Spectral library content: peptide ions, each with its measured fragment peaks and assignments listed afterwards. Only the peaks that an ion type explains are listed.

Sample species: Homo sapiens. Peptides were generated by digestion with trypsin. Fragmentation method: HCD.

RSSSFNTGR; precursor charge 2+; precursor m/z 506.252
112.09=15 (immonium R-NH3),120.08=7 (immonium F),157.11=12 (y1-H2O+),158.09=24 (y1-NH3+),
159.08=2 (internal-TG),175.12=29 (y1+),198.09=2 (internal-NT-H2O),215.11=10 (y2-NH3+),
216.10=2 (internal-NT),227.11=6 (b2-NH3+),232.14=5 (y2+),244.14=2 (b2+),
316.16=6 (y3-NH3+),333.19=4 (y3+),340.16=2 (b6++),381.68=4 (b7-H2O++),
401.18=2 (b4-NH3+),410.19=2 (b8-H2O++),418.20=8 (b4+),430.20=6 (y4-NH3+),
447.23=4 (y4+),497.25=24 (precursor-H2O++),497.74=100 (precursor-NH3++),537.28=5 (a5+),
548.25=3 (b5-NH3+),565.27=14 (b5+),594.30=4 (y5+),651.32=5 (a6+),
662.29=7 (b6-NH3+),679.32=23 (b6+),681.33=5 (y6+),750.35=2 (y7-H2O+),
752.37=9 (a7+),762.35=3 (b7-H2O+),763.34=3 (b7-NH3+),768.36=22 (y7+),
780.37=8 (b7+),809.39=6 (a8+),819.37=2 (b8-H2O+),820.36=6 (b8-NH3+),
837.39=20 (b8+),855.40=45 (y8+)
Confidence: high

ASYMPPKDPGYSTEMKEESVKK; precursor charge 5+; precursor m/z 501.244
102.06=14 (immonium E),104.05=16 (immonium M),129.10=58 (y1-H2O+),130.09=14 (y1-NH3+),
131.08=28 (a2+),136.08=100 (immonium Y),141.07=4 (b2-H2O+),147.11=22 (y1+),
159.08=19 (b2+),275.21=7 (y2+),304.13=17 (b3-H2O+),322.14=9 (b3+),
323.21=5 (internal-PPK),341.18=7 (internal-PKD),438.24=17 (internal-PPKD),461.31=4 (y4+),
489.77=12 (y8++),545.29=7 (y9-H2O++),554.29=7 (y9++),590.35=5 (y5+),
592.31=12 (internal-PPKDPG),604.81=14 (y10++),648.33=16 (y11++),651.66=14 (y17+++),
684.01=38 (y18+++),719.39=10 (y6+),729.86=4 (y12++),758.37=5 (y13++),
806.90=15 (y14++),847.49=6 (y7+),864.41=5 (y15++),976.99=7 (y17++),
978.53=5 (y8+)
Confidence: high

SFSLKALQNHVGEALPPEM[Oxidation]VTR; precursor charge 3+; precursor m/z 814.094
110.07=19 (immonium H),120.08=11 (immonium F),175.12=12 (y1+),183.11=9 (internal-SL-H2O),
201.12=11 (internal-SL),207.11=30 (a2+),235.11=18 (b2+),304.13=18 (b3-H2O+),
322.14=18 (b3+),391.21=8 (y7-CH4SO++),417.21=9 (b4-H2O+),423.21=32 (y7++),
555.29=4 (b10-NH3++),563.80=35 (b10++),613.34=22 (b11++),634.36=8 (b6+),
641.85=5 (b12++),684.37=8 (y6-CH4SO+),706.37=25 (b13++),733.38=5 (b14-NH3++),
741.89=44 (b14++),747.44=5 (b7+),748.36=9 (y6+),781.42=57 (y7-CH4SO+),
798.43=31 (b15++),827.41=4 (y7-H2O+),845.42=100 (y7+),875.50=4 (b8+),
894.51=6 (y8-CH4SO+),907.49=4 (y17-CH4SO++),939.48=6 (y17++),939.97=8 (y17++ 13C),
958.50=13 (y8+),965.54=6 (y9-CH4SO+),971.53=4 (b9-H2O+),989.54=12 (b9+),
1003.54=6 (y18++),1103.59=5 (y20++),1126.60=6 (b10+),1151.61=26 (y11-CH4SO+),
1158.58=6 (y10+),1215.60=38 (y11+),1250.67=6 (y12-CH4SO+),1314.67=8 (y12+)
Confidence: high

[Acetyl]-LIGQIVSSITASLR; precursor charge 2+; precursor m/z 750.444
158.09=4 (y1-NH3+),171.11=3 (internal-IG),173.13=5 (internal-SI-CO),175.12=24 (y1+),
183.11=2 (internal-SI-H2O),185.17=3 (internal-IV-CO),186.09=23 (internal-GQ),197.13=20 (internal-IT-H2O),
201.12=7 (internal-SI),213.16=3 (internal-IV),214.16=7 (internal-QI-CO),215.14=4 (internal-IT),
241.19=82 (a2+),242.15=12 (internal-QI),251.18=23 (b2-H2O+),269.19=31 (b2+),
271.18=5 (y2-NH3+),288.20=2 (y2+),299.17=19 (internal-IGQ),326.21=17 (b3+),
358.21=4 (y3-NH3+),375.24=4 (y3+),398.24=2 (internal-GQIV),426.27=8 (a4+),
436.26=2 (b4-H2O+),446.27=5 (y4+),454.27=27 (b4+),539.36=2 (a5+),
547.32=12 (y5+),567.35=9 (b5+),660.40=7 (y6+),747.44=20 (y7+),
816.46=3 (y8-H2O+),834.47=76 (y8+),915.53=5 (y9-H2O+),933.54=100 (y9+),
1028.61=3 (y10-H2O+),1046.62=55 (y10+),1157.65=2 (y11-NH3+),1174.68=8 (y11+),
1213.69=4 (y12-H2O+),1214.68=14 (y12-NH3+),1231.70=100 (y12+),1344.79=10 (y13+)
Confidence: high